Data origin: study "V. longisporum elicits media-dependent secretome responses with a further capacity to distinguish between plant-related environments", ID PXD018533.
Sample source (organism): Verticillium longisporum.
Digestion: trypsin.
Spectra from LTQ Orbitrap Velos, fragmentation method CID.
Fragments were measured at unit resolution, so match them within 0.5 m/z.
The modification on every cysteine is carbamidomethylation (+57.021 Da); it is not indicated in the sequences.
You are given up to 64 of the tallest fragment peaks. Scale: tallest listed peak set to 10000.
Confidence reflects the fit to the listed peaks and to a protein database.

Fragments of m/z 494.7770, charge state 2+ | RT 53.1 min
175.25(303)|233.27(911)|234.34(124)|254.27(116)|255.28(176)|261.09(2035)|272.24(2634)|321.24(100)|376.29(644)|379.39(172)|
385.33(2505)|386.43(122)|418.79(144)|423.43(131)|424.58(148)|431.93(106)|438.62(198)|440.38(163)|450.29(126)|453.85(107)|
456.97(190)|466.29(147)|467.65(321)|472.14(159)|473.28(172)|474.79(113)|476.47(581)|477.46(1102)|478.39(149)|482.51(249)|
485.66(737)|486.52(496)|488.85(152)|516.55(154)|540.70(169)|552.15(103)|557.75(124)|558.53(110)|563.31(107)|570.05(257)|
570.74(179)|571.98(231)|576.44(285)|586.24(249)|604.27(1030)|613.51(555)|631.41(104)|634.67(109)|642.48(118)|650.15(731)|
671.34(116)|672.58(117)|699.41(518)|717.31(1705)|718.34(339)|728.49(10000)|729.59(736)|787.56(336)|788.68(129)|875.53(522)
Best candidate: LFDDLLPR, almost certain
Mods: none
Monoisotopic mass: 987.5389 Da
Precursor error: +0.5 ppm
Intensity explained: 72%
Backbone bonds with an ion: 6 of 7
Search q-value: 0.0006
Order taken from the database: D4-L5
Peak labels: 175.25 (y1); 233.27 (a2); 261.09 (b2); 272.24 (y2); 376.29 (b3); 385.33 (y3); 386.43 (y3 isotope); 576.44 (a5); 586.24 (b5-H2O); 604.27 (b5); 613.51 (y5); 699.41 (b6-H2O); 717.31 (b6); 718.34 (b6 isotope); 728.49 (y6); 729.59 (y6 isotope); 875.53 (y7)